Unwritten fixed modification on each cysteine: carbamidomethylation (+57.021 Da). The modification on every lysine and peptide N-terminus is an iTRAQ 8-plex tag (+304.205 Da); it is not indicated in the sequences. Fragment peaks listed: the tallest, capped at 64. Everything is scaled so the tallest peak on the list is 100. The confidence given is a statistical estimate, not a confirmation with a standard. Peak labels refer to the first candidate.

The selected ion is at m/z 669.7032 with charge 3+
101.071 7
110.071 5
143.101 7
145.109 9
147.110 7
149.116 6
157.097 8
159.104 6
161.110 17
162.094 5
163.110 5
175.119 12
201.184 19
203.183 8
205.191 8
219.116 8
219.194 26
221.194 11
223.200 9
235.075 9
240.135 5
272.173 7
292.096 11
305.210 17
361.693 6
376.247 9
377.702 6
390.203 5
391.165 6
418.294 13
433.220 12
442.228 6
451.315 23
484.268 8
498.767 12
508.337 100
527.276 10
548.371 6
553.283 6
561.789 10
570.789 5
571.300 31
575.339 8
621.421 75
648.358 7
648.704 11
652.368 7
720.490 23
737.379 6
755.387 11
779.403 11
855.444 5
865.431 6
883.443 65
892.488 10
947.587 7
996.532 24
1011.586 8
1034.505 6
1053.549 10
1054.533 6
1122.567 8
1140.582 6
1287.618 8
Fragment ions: nothing assigned
Leading candidate: no reliable match
Measured neutral mass: 2006.088 Da

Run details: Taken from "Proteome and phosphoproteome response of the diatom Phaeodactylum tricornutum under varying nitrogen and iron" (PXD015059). Biological source: Phaeodactylum tricornutum. The sample: material: cells. Proteins were cut into peptides with trypsin. Acquired on LTQ Orbitrap Velos.